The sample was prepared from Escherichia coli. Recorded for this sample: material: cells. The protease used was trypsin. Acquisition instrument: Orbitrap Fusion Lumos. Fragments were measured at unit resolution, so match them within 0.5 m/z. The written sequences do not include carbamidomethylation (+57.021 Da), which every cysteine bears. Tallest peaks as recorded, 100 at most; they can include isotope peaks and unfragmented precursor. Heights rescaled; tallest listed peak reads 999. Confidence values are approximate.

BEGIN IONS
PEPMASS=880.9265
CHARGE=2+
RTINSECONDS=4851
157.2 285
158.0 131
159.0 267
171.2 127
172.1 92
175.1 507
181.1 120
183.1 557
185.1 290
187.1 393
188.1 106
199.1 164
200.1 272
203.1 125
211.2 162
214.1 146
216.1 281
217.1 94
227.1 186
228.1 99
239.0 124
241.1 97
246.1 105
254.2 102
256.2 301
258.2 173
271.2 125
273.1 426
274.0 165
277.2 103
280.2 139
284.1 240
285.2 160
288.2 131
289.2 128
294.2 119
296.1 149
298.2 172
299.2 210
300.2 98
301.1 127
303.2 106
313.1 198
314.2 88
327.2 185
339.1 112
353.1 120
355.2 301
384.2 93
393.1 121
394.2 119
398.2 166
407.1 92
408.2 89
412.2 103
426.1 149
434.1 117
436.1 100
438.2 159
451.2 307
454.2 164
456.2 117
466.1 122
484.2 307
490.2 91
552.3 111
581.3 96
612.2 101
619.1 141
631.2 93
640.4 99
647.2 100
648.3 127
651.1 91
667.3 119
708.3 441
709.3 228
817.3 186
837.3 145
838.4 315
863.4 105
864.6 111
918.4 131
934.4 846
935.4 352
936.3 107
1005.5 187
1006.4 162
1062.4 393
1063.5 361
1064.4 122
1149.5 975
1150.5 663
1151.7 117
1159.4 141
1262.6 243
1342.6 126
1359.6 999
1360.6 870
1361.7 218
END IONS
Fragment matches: 1359.6 y13 | 1149.5 y11 | 1360.6 y13 iso1 | 934.4 y8 | 1150.5 y11 iso1 | 175.1 y1 | 708.3 y6 | 1062.4 y10 | 187.1 b2 | 935.4 y8 iso1 | 451.2 y3 | 256.2 b3-H2O | 159.0 a2 | 1262.6 y12 | 709.3 y6 iso1 | 1005.5 y9 | 274.0 b3 | 837.3 y7 | 288.2 y2 | 1342.6 y13-NH3 | 246.1 a3 | 612.2 b6 | 384.2 b4-H2O
Best match: ADSQPLSGAPEGAEYLR, probability 0.99
Calculated monoisotopic mass: 1759.8377 Da
Error: +0.4 ppm
Explained intensity: 42%
Cleavages seen: 13 of 16
Source protein: L-threonine dehydratase biosynthetic IlvA (ilvA, P04968)
Protein positions: 2-18
Species: Escherichia coli
Precursor neutral mass: 1759.838 Da